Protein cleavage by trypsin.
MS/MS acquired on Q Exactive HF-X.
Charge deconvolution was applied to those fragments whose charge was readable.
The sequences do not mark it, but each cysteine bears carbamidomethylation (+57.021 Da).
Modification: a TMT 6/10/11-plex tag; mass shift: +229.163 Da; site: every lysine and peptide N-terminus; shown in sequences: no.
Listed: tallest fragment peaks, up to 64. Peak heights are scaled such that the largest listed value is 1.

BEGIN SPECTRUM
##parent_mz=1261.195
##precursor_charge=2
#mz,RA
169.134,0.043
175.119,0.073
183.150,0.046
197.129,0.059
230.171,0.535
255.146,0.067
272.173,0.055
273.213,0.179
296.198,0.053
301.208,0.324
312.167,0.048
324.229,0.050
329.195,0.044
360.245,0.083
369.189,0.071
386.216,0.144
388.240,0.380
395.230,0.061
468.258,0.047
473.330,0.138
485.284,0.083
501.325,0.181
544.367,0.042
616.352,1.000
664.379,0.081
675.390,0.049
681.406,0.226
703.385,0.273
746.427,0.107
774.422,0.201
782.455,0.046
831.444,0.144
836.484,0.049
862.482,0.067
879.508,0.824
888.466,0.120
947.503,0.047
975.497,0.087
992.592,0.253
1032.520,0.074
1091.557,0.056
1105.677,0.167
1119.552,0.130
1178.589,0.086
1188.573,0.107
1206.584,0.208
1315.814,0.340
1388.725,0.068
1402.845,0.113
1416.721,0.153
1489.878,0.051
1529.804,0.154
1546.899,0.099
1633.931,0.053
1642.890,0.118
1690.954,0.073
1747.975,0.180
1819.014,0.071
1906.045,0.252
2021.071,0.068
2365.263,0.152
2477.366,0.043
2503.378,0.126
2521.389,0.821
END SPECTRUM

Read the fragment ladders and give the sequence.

With m/z 1261.195 and charge 2+, the precursor has a neutral mass of 2520.375 Da.

The y series goes from the C-terminus, and its starting value is water plus a proton (19.018):
y1 175.119: +156.101 = R
y2 272.173: +97.054 = P
y3 329.195: +57.022 = G
y4 386.216: +57.021 = G
y5 485.284: +99.068 = V
y7 681.406: +196.122 = possibly P + V
y8 782.455: +101.049 = T
y9 879.508: +97.053 = P
y10 992.592: +113.084 = L/I
y11 1105.677: +113.085 = L/I
y13 1315.814: +210.137 = possibly L/I + P
y14 1402.845: +87.031 = S
y15 1489.878: +87.033 = S
y16 1546.899: +57.021 = G
y17 1633.931: +87.032 = S
y18 1690.954: +57.023 = G
y19 1747.975: +57.021 = G
y20 1819.014: +71.039 = A
y21 1906.045: +87.031 = S
y22 2021.071: +115.026 = D
From the final y ion to the full peptide (MH+): 500.31 = an open gap

b ions read from the N-terminal end; the starting point is a proton (1.007):
b1 301.208: +300.201 = A with the terminal +229.16
b2 388.240: +87.032 = S
b3 501.325: +113.085 = L/I
b4 616.352: +115.027 = D
b5 703.385: +87.033 = S
b6 774.422: +71.037 = A
b7 831.444: +57.022 = G
b8 888.466: +57.022 = G
b9 975.497: +87.031 = S
b10 1032.520: +57.023 = G
b11 1119.552: +87.032 = S
b12 1206.584: +87.032 = S
b14 1416.721: +210.137 = possibly L/I + P
b15 1529.804: +113.083 = L/I
b16 1642.890: +113.086 = L/I

Putting the steps together: ASLDSAGGSGSS[210.137]LLPT[196.122]VGGPR. This is not a full sequence. Read L as L or I.

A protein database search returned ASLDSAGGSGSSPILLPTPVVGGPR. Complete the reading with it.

210.137 Da is PI, whose residues add up to 210.137.
196.122 Da is PV, whose residues add up to 196.121.
Its calculated mass is 2520.375 Da, and the precursor gives 2520.375.

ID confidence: 99%
What each peak is: internal-PV-CO 169.134; y1+ 175.119; internal-PV 197.129; cleaved tag 230.171; y2-NH3+ 255.146; y2+ 272.173; a1+ 273.213; internal-PVV 296.198; b1+ 301.208; y3-NH3+ 312.167; internal-PIL 324.229; y3+ 329.195; a2+ 360.245; y4-NH3+ 369.189; y4+ 386.216; b2+ 388.240; internal-PTPV 395.230; y5-NH3+ 468.258; a3+ 473.330; y5+ 485.284; b3+ 501.325; b4+ 616.352; y7-NH3+ 664.379; a5+ 675.390; y7+ 681.406; b5+ 703.385; a6+ 746.427; b6+ 774.422; y8+ 782.455; b7+ 831.444; y9-NH3+ 862.482; y9+ 879.508; b8+ 888.466; a9+ 947.503; b9+ 975.497; y10+ 992.592; b10+ 1032.520; a11+ 1091.557; y11+ 1105.677; b11+ 1119.552; a12+ 1178.589; b12-H2O+ 1188.573; b12+ 1206.584; y13+ 1315.814; a14+ 1388.725; y14+ 1402.845; b14+ 1416.721; y15+ 1489.878; b15+ 1529.804; y16+ 1546.899; y17+ 1633.931; b16+ 1642.890; y18+ 1690.954; y19+ 1747.975; y20+ 1819.014; y21+ 1906.045; y22+ 2021.071; parent+ 2521.389